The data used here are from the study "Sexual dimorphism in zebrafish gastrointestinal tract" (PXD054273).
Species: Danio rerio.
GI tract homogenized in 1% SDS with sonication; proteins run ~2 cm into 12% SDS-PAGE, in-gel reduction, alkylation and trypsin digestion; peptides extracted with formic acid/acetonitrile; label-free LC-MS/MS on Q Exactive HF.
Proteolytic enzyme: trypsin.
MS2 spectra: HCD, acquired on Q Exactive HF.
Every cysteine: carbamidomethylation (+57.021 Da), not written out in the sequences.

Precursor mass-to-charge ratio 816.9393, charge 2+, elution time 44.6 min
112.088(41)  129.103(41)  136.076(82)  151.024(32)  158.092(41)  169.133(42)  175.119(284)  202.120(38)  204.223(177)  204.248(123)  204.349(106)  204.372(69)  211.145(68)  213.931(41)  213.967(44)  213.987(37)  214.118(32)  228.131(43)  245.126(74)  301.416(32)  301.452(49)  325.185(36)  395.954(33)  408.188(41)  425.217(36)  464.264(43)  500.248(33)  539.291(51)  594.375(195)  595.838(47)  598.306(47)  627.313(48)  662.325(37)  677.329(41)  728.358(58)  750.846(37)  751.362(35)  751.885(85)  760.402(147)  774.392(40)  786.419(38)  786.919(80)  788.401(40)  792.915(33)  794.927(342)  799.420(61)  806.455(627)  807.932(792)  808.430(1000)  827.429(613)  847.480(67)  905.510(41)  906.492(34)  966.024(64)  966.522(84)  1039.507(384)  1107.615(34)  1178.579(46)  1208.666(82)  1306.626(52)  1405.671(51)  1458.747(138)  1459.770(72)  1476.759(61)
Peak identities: 175.119 y1, 425.217 y3, 627.313 y5, 728.358 y6, 827.429 y7, 1039.507 y9, 598.306 y10++, 760.402 y13++, 211.145 b2, 594.375 b5, 806.455 b7, 905.510 b8, 1107.615 b10, 1208.666 b11, 1458.747 b13, 158.092 y1-NH3, 245.126 y2-NH3, 408.188 y3-NH3, 1178.579 y10-NH3, 1306.626 y11-NH3, 751.885 y13-NH3++, 595.838 b11-H2O++, 807.932 parent-H2O++, 808.430 parent-NH3++, 325.185 int PVQ, 112.088 R-NH3 immonium, 136.076 Y immonium
Proposed peptide: LPVQRPDVTTTYSR, 99%
Molecular formula: C71H117N21O23
Calculated mass: 1631.8631 Da
Intensity explained: 69%
Bonds covered: 10 of 13
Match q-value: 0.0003
Source protein: Sucrase-isomaltase, intestinal (si, A0AC58HWA7)
Position in protein: 784-797
Precursor neutral mass: 1631.864 Da
Order not shown by the fragments: V3-Q4, P6-D7, Y12-S13